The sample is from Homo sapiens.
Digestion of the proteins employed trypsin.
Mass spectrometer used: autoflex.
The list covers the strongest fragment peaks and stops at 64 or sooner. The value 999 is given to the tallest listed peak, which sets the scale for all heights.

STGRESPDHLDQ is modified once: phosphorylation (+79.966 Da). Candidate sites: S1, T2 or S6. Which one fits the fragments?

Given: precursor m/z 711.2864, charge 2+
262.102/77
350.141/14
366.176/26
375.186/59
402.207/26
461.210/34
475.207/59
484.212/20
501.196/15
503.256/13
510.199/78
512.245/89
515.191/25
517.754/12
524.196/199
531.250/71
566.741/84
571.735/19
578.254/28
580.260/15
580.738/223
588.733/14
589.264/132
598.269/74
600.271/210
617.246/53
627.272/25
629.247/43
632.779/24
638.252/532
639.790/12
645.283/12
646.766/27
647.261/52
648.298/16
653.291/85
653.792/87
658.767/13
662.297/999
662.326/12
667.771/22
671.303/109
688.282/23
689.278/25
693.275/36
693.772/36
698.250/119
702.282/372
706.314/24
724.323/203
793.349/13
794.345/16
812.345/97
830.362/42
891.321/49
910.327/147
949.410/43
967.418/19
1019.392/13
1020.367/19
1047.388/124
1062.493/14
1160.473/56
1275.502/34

A modification at S6 accounts for b(5) at 531.250, y(10)^2+ at 617.246 and y(7) at 891.321, whereas one at T2 does not. The evidence from b(5) at 531.250, y(10)^2+ at 617.246 and y(7) at 891.321 fits S6 and not S1. The position is S6, as in STGRES[Phospho]PDHLDQ.

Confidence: 99%
Fragment ions:
262.102  y(2)
366.176  internal-DHL
375.186  y(3)
402.207  b(4)
475.207  b(9)-H3PO4^2+
503.256  a(5)
512.245  y(4)
515.191  b(9)-H2O^2+
524.196  b(9)^2+
531.250  b(5)
571.735  b(10)-H2O^2+
578.254  internal-PDHLD
580.738  b(10)^2+
588.733  y(9)^2+
589.264  b(11)-H3PO4^2+
600.271  b(6)-H3PO4
617.246  y(10)^2+
627.272  y(5)
629.247  b(11)-H2O^2+
638.252  b(11)^2+
658.767  y(11)-H2O^2+
662.297  prec-H3PO4^2+
667.771  y(11)^2+
698.250  b(6)
702.282  prec-H2O^2+
706.314  y(6)-H2O
724.323  y(6)
793.349  y(7)-H3PO4
812.345  b(8)-H3PO4
891.321  y(7)
910.327  b(8)
949.410  b(9)-H3PO4
1019.392  a(9)
1020.367  y(8)
1047.388  b(9)
1062.493  b(10)-H3PO4
1160.473  b(10)
1275.502  b(11)